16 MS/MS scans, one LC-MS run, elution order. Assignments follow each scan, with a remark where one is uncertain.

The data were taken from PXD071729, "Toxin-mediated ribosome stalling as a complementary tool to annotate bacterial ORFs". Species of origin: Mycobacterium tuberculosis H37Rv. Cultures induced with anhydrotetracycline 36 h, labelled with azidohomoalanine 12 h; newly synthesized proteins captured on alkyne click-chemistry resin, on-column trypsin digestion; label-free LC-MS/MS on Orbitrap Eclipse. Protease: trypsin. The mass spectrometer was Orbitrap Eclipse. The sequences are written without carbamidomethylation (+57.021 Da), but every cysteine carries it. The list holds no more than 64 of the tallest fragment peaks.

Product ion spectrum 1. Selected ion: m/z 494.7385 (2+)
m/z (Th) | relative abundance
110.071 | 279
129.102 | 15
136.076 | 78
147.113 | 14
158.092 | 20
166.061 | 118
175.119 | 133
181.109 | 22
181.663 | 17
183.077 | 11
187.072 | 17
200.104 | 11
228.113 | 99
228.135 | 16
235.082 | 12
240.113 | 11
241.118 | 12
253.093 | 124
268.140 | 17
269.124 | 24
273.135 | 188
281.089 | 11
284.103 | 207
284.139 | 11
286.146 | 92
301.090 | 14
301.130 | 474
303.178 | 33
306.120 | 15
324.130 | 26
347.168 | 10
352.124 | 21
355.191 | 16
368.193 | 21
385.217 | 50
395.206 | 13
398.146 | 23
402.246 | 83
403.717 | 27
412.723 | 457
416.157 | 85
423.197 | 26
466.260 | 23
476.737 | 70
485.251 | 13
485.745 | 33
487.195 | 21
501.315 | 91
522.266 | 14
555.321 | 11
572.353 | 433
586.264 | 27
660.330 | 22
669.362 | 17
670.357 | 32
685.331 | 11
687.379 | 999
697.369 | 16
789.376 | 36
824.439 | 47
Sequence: AQEAIEGDR
Confidence in the match: 0.90
Modified residues: none; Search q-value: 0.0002
Annotated peaks: {"175.119": "y1", "347.168": "y3", "660.330": "y6", "789.376": "y7", "200.104": "b2", "158.092": "y1-NH3", "286.146": "y5-H2O²⁺", "183.077": "b2-NH3"}
Probable second peptide in the scan: YHDAVVQR, 2+, precursor 494.26. Ions: b2 301.130, y2 303.178, y3 402.246, b3 416.157, b4 487.195, y4 501.315, y5 572.353, b5 586.264, b6 685.331, y6 687.379, y7 824.439

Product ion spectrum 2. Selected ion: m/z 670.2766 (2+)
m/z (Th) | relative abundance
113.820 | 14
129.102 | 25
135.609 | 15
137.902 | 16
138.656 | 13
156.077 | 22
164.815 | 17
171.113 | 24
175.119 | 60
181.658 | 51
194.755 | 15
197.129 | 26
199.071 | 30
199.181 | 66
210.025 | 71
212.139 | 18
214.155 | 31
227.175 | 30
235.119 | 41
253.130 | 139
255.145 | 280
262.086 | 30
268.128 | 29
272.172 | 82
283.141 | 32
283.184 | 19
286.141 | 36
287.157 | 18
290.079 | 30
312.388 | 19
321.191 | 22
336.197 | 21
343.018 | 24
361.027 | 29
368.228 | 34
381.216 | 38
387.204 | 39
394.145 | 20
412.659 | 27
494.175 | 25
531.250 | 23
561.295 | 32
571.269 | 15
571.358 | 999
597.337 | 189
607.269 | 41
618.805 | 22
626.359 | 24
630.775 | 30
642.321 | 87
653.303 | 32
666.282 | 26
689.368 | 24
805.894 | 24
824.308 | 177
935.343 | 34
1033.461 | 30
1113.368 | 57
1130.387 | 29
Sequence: ILCEPDDDEPH
Confidence in the match: 0.99
Modified residues: only the fixed ones; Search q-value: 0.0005
Annotated peaks: {"156.077": "y1", "253.130": "y2", "824.308": "y7", "412.659": "y7²⁺", "1113.368": "y9", "227.175": "b2", "387.204": "b3", "235.119": "y2-H2O", "935.343": "y8-H2O", "199.181": "a2"}

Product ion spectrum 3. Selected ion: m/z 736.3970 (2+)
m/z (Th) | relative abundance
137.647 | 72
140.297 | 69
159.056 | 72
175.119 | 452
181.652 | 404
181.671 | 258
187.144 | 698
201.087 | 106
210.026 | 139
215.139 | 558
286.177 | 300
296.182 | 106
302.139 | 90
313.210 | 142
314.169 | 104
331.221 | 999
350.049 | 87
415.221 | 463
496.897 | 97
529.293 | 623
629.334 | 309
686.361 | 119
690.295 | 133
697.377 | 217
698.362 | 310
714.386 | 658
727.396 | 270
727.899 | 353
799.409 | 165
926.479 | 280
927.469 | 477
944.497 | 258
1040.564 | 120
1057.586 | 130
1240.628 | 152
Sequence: TLAELGATPTADRR
Confidence in the match: 0.90
Modified residues: none; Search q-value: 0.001
Annotated peaks: {"175.119": "y1", "331.221": "y2", "944.497": "y9", "1057.586": "y10", "529.293": "y10²⁺", "629.334": "y12²⁺", "215.139": "b2", "286.177": "b3", "415.221": "b4", "313.210": "y2-H2O", "697.377": "y6-H2O", "698.362": "y6-NH3", "799.409": "y7-NH3", "926.479": "y9-H2O", "927.469": "y9-NH3", "1240.628": "y12-NH3", "187.144": "a2", "727.396": "p-H2O²⁺", "201.087": "int. AE", "727.899": "p-H2O²⁺ isotope"}

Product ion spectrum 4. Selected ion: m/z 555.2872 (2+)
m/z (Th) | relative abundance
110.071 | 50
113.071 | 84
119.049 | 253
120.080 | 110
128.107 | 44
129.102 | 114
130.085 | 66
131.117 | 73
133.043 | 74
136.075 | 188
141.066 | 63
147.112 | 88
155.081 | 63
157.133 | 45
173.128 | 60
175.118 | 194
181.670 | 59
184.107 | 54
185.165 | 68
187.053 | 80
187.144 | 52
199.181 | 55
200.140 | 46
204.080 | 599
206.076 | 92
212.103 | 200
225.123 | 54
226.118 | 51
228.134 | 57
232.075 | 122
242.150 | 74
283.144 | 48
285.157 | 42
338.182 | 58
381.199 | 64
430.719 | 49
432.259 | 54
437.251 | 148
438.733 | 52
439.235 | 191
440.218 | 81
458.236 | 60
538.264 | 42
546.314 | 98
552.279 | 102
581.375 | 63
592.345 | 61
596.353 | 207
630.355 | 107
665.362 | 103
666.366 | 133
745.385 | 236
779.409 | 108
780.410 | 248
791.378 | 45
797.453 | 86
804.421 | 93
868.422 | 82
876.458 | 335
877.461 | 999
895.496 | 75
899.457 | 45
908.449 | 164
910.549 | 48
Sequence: LQEM[Oxidation]AFLNK
Confidence in the match: 0.90
Modified residues: oxidation on M4; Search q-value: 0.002
Annotated peaks: {"147.112": "y1", "592.345": "y5", "868.422": "y7", "242.150": "b2", "129.102": "y1-H2O", "130.085": "y1-NH3", "804.421": "y7-CH4SO", "225.123": "b2-NH3", "899.457": "b8-CH4SO", "120.080": "immonium F"}
Probable second peptide in the scan: CAPNIDVYR, 2+, precursor 554.27. Ions: y1 175.118, b2 232.075, y2 338.182, y3 437.251, y4 552.279, y5 665.362, y6 779.409, y7 876.458

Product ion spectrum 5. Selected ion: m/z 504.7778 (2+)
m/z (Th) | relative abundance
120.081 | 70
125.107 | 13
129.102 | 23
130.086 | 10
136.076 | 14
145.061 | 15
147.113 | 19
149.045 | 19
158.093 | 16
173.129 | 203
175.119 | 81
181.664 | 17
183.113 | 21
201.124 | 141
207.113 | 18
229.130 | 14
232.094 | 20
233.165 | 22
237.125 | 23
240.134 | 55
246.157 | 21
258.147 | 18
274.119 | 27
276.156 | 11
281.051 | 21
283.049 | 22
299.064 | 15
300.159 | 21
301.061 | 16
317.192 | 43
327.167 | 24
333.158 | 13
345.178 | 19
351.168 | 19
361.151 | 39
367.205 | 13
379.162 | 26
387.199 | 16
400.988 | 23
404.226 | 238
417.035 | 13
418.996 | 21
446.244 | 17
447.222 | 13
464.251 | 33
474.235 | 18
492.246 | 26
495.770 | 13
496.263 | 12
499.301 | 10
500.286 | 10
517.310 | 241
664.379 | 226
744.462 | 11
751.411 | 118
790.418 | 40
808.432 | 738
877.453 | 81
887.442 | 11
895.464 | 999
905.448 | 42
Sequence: ISGSFISAAR
Confidence in the match: 0.99
Modified residues: none; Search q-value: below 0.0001
Annotated peaks: {"175.119": "y1", "246.157": "y2", "317.192": "y3", "404.226": "y4", "517.310": "y5", "664.379": "y6", "751.411": "y7", "808.432": "y8", "895.464": "y9", "201.124": "b2", "258.147": "b3", "345.178": "b4", "492.246": "b5", "158.093": "y1-NH3", "229.130": "y2-NH3", "387.199": "y4-NH3", "499.301": "y5-H2O", "500.286": "y5-NH3", "367.205": "y7-H2O²⁺", "790.418": "y8-H2O", "877.453": "y9-H2O", "183.113": "b2-H2O", "240.134": "b3-H2O", "327.167": "b4-H2O", "474.235": "b5-H2O", "173.129": "a2", "464.251": "a5", "495.770": "p-H2O²⁺", "496.263": "p-NH3²⁺", "145.061": "int. SG", "232.094": "int. SGS", "379.162": "int. SGSF", "120.081": "immonium F"}

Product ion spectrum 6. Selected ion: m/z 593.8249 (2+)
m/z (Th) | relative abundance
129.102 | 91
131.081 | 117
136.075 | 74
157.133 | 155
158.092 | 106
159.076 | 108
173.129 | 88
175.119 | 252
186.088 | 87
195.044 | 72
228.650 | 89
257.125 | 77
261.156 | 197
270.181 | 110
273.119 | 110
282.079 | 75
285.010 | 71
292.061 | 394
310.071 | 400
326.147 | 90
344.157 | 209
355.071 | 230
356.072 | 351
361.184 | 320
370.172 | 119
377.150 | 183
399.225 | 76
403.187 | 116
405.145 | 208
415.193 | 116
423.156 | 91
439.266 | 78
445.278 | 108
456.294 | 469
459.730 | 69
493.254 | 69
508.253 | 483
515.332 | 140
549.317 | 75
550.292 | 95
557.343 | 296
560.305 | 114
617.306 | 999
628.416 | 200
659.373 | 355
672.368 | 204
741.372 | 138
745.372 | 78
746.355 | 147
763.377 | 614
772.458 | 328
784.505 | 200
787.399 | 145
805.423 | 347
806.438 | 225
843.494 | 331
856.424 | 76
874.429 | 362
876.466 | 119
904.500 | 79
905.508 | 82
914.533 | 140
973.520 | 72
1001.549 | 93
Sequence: SANAAIVDAINK
Confidence in the match: 0.99
Modified residues: none; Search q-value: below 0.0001
Annotated peaks: {"261.156": "y2", "445.278": "y4", "560.305": "y5", "659.373": "y6", "772.458": "y7", "843.494": "y8", "914.533": "y9", "159.076": "b2", "273.119": "b3", "344.157": "b4", "415.193": "b5", "129.102": "y1-H2O", "326.147": "b4-H2O", "131.081": "a2"}
Probable second peptide in the scan: AIQVHGAAGVSDDTPLAR, 3+, precursor 593.31. Ions: y1 175.119, y4 456.294, b5 549.317, y5 557.343, y6 672.368, y7 787.399, y8 874.429, b10 904.500

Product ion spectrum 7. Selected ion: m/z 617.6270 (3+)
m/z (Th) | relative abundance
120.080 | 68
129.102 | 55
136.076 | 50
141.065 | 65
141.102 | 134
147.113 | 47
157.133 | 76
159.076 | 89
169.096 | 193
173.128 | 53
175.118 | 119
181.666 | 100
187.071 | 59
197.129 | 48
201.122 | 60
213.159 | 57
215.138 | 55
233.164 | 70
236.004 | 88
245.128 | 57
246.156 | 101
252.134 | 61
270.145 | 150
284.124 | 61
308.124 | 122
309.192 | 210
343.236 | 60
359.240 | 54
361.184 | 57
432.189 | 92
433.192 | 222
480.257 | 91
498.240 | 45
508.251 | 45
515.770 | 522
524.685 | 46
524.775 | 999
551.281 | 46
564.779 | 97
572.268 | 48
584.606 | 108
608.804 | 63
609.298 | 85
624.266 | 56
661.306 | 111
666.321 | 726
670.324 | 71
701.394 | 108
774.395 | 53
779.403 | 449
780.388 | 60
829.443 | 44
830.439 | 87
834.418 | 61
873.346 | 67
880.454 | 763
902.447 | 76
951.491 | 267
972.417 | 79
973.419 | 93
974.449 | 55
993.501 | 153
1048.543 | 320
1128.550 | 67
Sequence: VPADEPNPEQIYHDAR
Confidence in the match: 0.90
Modified residues: none; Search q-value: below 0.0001
Annotated peaks: {"175.118": "y1", "246.156": "y2", "361.184": "y3", "498.240": "y4", "661.306": "y5", "774.395": "y6", "902.447": "y7", "1128.550": "y9", "564.779": "y9²⁺", "670.324": "y11²⁺", "584.606": "y15³⁺", "197.129": "b2", "609.298": "b6", "136.076": "immonium Y"}
Probable second peptide in the scan: GEPATLGEFASR, 2+, precursor 617.81. Ions: b2 187.071, b3 284.124, y4 480.257, y6 666.321, y7 779.403, y8 880.454, y9 951.491, y10 1048.543

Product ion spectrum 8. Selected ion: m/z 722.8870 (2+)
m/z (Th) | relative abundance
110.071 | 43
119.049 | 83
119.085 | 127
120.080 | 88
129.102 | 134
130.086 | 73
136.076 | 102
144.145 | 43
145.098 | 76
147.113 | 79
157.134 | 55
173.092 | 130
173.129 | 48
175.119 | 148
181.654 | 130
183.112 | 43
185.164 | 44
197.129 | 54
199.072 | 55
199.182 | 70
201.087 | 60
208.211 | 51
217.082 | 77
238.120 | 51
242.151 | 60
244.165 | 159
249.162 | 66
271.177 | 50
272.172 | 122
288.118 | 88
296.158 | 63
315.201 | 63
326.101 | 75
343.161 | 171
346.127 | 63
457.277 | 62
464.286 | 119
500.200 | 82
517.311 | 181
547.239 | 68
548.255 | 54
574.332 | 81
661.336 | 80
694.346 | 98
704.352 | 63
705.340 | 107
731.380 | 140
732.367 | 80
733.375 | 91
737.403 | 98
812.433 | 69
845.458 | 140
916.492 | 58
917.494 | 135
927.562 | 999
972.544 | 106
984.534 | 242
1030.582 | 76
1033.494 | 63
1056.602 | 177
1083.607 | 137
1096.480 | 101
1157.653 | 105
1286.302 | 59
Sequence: TADTEPVTIGALTR
Confidence in the match: 0.90
Modified residues: none; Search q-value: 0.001
Annotated peaks: {"175.119": "y1", "517.311": "y5", "927.562": "y9", "464.286": "y9²⁺", "1056.602": "y10", "1157.653": "y11", "173.092": "b2", "288.118": "b3", "500.200": "b5-H2O", "145.098": "a2", "242.151": "int. IGA", "346.127": "int. DTE"}

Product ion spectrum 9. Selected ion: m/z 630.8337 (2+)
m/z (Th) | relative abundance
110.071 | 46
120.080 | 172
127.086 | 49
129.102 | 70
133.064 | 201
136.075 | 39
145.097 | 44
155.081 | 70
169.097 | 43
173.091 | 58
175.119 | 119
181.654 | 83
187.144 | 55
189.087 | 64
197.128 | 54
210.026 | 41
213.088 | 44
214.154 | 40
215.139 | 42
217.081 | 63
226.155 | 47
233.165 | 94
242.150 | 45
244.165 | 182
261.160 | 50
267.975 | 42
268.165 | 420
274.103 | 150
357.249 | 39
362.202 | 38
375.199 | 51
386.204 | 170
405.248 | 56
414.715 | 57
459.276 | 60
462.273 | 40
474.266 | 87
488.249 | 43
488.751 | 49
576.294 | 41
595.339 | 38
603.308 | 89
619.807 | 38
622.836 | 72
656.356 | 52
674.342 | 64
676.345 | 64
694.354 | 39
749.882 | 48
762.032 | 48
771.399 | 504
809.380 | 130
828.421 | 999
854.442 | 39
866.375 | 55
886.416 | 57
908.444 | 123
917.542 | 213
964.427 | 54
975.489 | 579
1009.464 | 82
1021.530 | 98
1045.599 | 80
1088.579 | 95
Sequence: ATLFGPAEVAER
Confidence in the match: 0.99
Modified residues: none; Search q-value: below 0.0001
Annotated peaks: {"175.119": "y1", "375.199": "y3", "474.266": "y4", "603.308": "y5", "674.342": "y6", "771.399": "y7", "386.204": "y7²⁺", "828.421": "y8", "414.715": "y8²⁺", "975.489": "y9", "488.249": "y9²⁺", "1088.579": "y10", "173.091": "b2", "155.081": "b2-H2O", "268.165": "b3-H2O", "145.097": "a2", "169.097": "int. PA", "187.144": "int. TL-CO", "197.128": "int. TL-H2O", "215.139": "int. TL", "233.165": "int. LF-CO", "261.160": "int. LF", "120.080": "immonium F", "488.751": "y9²⁺ isotope"}

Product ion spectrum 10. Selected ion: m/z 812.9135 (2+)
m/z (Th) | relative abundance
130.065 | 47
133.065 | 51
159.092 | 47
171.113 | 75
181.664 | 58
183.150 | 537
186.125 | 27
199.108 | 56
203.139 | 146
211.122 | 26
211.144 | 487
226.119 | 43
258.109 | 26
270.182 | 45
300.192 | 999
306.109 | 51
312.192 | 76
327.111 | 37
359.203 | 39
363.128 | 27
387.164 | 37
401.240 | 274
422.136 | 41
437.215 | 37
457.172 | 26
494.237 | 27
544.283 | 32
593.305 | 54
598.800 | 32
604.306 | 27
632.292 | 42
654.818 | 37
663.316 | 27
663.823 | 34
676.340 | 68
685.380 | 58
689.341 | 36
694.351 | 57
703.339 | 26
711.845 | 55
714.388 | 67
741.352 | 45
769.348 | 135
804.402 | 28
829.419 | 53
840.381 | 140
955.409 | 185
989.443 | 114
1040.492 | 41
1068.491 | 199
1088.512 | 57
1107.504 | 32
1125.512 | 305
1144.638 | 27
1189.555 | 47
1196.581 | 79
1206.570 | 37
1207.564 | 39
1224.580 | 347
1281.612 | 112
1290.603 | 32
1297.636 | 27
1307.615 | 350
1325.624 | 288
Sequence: STSEQVHADLGVTPLA
Confidence in the match: 0.99
Modified residues: none; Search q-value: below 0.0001
Annotated peaks: {"203.139": "y2", "300.192": "y3", "401.240": "y4", "632.292": "b6", "769.348": "b7", "840.381": "b8", "955.409": "b9", "1068.491": "b10", "1125.512": "b11", "1224.580": "b12", "1325.624": "b13", "663.316": "b13²⁺", "711.845": "b14²⁺", "258.109": "b3-H2O", "1107.504": "b11-H2O", "1206.570": "b12-H2O", "1207.564": "b12-NH3", "1307.615": "b13-H2O", "654.818": "b13-NH3²⁺", "703.339": "b14-NH3²⁺", "741.352": "a7", "1040.492": "a10", "1196.581": "a12", "1297.636": "a13", "804.402": "p-NH3²⁺", "171.113": "int. LG", "183.150": "int. PL-CO", "199.108": "int. TP", "211.144": "int. PL", "270.182": "int. LGV", "312.192": "int. TPL", "437.215": "int. HADL", "494.237": "int. EQVH", "663.823": "b13²⁺ isotope"}

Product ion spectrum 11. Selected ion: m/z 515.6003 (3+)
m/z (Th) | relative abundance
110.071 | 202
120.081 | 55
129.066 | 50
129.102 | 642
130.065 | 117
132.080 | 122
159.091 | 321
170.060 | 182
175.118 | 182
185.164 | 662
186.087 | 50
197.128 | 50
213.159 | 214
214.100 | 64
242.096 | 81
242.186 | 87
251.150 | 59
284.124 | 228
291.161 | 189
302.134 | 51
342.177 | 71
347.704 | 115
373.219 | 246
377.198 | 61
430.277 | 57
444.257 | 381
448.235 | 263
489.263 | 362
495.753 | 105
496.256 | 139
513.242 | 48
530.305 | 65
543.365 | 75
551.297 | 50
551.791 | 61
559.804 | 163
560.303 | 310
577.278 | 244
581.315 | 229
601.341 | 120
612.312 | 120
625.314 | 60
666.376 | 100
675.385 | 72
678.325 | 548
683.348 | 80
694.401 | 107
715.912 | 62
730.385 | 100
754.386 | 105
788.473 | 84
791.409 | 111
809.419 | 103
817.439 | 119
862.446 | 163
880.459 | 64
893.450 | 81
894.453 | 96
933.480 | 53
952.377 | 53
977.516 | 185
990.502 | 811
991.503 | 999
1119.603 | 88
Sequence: AGAQGQVAAITEAAMR
Confidence in the match: 0.99
Modified residues: none; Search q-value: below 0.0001
Annotated peaks: {"175.118": "y1", "377.198": "y3", "448.235": "y4", "577.278": "y5", "678.325": "y6", "791.409": "y7", "862.446": "y8", "933.480": "y9", "129.066": "b2", "513.242": "b6", "612.312": "b7", "683.348": "b8", "754.386": "b9"}
Probable second peptide in the scan: LVVIKPYEANQLR, 3+, precursor 514.97. Ions: b2 213.159, y4 530.305, y5 601.341, y6 730.385, y7 893.450, y8 990.502

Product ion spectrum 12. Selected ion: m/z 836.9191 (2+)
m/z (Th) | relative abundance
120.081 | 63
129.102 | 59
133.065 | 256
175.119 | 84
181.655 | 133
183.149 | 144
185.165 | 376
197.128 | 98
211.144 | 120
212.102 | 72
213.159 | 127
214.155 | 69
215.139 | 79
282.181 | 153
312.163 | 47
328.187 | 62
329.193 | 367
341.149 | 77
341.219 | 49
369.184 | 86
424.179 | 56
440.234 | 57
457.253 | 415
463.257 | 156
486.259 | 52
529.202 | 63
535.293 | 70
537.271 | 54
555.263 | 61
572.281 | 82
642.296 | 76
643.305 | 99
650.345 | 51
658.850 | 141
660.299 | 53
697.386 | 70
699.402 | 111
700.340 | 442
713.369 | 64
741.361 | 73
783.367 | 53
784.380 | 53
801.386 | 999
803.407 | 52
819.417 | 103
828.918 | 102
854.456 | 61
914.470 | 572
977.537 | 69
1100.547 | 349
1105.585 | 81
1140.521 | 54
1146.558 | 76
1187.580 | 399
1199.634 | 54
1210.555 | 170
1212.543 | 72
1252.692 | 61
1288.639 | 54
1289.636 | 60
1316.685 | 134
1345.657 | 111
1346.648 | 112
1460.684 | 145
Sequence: IVDGTSWITGADQPGR
Confidence in the match: 0.99
Modified residues: none; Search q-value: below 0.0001
Annotated peaks: {"175.119": "y1", "329.193": "y3", "457.253": "y4", "572.281": "y5", "700.340": "y7", "801.386": "y8", "914.470": "y9", "1100.547": "y10", "1187.580": "y11", "1288.639": "y12", "1345.657": "y13", "1460.684": "y14", "213.159": "b2", "328.187": "b3", "486.259": "b5", "312.163": "y3-NH3", "783.367": "y8-H2O", "741.361": "b7-H2O", "185.165": "a2", "197.128": "int. IT-H2O", "215.139": "int. IT", "341.149": "int. DQP", "1289.636": "y12 isotope"}

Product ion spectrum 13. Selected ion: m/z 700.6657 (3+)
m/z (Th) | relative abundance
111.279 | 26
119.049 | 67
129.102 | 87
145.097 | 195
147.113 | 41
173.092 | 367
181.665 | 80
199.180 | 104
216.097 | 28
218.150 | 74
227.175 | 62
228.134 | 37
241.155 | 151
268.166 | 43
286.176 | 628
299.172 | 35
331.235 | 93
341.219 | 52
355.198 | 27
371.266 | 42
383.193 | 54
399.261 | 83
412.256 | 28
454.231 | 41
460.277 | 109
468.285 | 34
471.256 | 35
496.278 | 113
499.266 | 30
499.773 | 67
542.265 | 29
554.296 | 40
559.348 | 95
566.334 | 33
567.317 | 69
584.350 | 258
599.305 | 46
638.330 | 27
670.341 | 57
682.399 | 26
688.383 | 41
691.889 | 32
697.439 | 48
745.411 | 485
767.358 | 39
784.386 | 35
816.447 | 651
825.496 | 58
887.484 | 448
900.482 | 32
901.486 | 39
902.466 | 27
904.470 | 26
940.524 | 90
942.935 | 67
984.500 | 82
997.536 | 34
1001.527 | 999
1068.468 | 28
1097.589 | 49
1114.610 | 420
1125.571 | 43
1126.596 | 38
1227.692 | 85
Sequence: SKPGDWYVVHSYAGYENK
Confidence in the match: 0.60
Annotated peaks: {"147.113": "y1", "1068.468": "y9", "942.935": "y16²⁺", "129.102": "y1-H2O"}
Probable second peptide in the scan: TALLNAAGEVELAK, 2+, precursor 700.39. Ions: b2 173.092, y2 218.150, b3 286.176, y3 331.235, b4 399.261, y4 460.277, y5 559.348, y6 688.383, y7 745.411, y8 816.447, y9 887.484, y10 1001.527, y11 1114.610, y12 1227.692

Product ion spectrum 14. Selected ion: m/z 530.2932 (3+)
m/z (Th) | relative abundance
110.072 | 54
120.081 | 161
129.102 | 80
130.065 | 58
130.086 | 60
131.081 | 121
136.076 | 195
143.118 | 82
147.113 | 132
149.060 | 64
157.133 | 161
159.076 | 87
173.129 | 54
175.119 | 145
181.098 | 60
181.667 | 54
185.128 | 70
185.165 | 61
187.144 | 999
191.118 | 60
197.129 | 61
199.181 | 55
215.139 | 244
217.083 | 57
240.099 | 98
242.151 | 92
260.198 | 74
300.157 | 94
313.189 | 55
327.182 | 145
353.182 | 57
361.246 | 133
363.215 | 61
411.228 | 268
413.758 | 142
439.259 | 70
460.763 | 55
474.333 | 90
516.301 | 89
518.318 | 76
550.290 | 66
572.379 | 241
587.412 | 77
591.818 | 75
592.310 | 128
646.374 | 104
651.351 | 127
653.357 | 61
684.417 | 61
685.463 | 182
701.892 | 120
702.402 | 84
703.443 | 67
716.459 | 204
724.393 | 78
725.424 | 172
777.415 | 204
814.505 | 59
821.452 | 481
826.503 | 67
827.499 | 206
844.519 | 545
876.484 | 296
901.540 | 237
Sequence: QQLADLVPAHMIPR
Confidence in the match: 0.90
Modified residues: none; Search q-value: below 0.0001
Annotated peaks: {"175.119": "y1", "516.301": "y4", "653.357": "y5", "327.182": "y5²⁺", "724.393": "y6", "821.452": "y7", "411.228": "y7²⁺", "460.763": "y8²⁺", "240.099": "b2-NH3", "353.182": "b3-NH3", "651.351": "b6-H2O", "110.072": "immonium H"}

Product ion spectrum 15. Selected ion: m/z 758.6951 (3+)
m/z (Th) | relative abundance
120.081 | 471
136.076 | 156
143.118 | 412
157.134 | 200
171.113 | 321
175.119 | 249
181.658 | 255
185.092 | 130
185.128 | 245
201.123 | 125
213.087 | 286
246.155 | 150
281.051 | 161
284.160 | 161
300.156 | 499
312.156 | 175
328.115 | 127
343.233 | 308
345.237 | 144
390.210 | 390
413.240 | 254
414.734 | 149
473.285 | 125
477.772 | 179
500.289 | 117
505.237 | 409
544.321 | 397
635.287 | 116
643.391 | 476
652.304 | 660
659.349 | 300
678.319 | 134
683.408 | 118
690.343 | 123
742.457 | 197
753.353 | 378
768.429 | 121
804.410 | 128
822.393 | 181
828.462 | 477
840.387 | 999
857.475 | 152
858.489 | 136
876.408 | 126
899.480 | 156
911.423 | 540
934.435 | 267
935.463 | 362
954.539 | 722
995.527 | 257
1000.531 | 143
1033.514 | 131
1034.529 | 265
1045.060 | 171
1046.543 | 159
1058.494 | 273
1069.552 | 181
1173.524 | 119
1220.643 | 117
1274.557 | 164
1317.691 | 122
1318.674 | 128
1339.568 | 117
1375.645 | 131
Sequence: AVEIVGQAMTTDFASTFDGSAR
Confidence in the match: 0.99
Modified residues: none; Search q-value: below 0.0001
Annotated peaks: {"175.119": "y1", "246.155": "y2", "390.210": "y4", "505.237": "y5", "652.304": "y6", "753.353": "y7", "840.387": "y8", "911.423": "y9", "1058.494": "y10", "1173.524": "y11", "1274.557": "y12", "171.113": "b2", "300.156": "b3", "413.240": "b4", "768.429": "b8", "899.480": "b9", "635.287": "y6-NH3", "143.118": "a2", "120.081": "immonium F"}

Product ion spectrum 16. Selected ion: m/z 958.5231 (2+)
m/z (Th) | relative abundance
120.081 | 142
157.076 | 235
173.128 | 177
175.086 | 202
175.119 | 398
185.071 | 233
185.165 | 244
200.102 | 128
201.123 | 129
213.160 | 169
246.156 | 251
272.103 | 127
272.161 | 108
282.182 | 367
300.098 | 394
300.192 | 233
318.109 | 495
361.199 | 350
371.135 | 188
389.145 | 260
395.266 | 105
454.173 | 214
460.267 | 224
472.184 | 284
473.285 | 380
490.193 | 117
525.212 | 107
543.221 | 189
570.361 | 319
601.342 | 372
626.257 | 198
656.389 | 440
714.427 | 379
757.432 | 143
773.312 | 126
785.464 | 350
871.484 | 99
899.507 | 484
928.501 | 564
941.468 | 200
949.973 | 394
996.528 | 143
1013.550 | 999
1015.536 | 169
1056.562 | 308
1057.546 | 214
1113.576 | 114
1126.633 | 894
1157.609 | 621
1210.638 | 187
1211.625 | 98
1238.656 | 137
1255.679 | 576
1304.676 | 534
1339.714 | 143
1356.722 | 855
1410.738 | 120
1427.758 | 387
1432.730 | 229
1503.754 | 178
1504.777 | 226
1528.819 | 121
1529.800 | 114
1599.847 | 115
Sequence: VISIAQFTQGNTPVVWR
Confidence in the match: 0.99
Modified residues: none; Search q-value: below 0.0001
Annotated peaks: {"175.119": "y1", "361.199": "y2", "460.267": "y3", "656.389": "y5", "757.432": "y6", "871.484": "y7", "928.501": "y8", "1056.562": "y9", "1157.609": "y10", "1304.676": "y11", "1432.730": "y12", "213.160": "b2", "300.192": "b3", "282.182": "b3-H2O", "395.266": "b4-H2O", "1339.714": "b13-H2O", "185.165": "a2", "272.161": "int. SIA", "120.081": "immonium F"}